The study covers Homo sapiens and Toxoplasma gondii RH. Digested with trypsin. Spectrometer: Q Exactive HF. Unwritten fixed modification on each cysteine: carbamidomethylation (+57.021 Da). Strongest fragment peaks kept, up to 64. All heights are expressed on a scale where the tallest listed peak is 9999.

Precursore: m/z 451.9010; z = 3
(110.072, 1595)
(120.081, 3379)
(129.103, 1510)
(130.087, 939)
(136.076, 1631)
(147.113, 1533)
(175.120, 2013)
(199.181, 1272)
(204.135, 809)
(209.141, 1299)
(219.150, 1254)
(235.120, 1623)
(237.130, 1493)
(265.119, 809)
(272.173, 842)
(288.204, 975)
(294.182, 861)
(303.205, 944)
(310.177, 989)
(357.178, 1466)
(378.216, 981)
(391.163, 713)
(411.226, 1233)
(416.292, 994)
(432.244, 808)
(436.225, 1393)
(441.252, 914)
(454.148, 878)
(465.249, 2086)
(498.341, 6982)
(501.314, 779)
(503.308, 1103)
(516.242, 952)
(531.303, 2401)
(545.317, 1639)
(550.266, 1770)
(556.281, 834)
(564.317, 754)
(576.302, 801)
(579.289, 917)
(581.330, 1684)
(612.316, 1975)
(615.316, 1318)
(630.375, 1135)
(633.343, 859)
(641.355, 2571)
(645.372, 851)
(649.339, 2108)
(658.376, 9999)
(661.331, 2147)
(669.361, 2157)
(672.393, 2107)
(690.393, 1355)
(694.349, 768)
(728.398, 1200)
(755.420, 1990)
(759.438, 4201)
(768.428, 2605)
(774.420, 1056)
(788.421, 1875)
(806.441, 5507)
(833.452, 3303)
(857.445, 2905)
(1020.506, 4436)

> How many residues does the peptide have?
Number of residues: 11.

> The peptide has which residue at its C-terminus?
K, that is, lysine.

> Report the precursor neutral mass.
Mass (neutral) 1352.681 Da, computed as (m/z − 1.00728) × 3.

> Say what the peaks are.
{"147.113": "y1 +K", "310.177": "y2 +Y", "411.226": "y3 +T", "581.330": "y5 +GL", "857.445": "y7 +FE", "1020.506": "y8 +Y", "579.289": "y9(2+) +H", "129.103": "y1-H2O", "130.087": "y1-NH3", "110.072": "imm H", "120.081": "imm F", "136.076": "imm Y"}

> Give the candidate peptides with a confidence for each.
  VPHYFEGLTYK: very strong

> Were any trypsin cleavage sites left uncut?
No, none.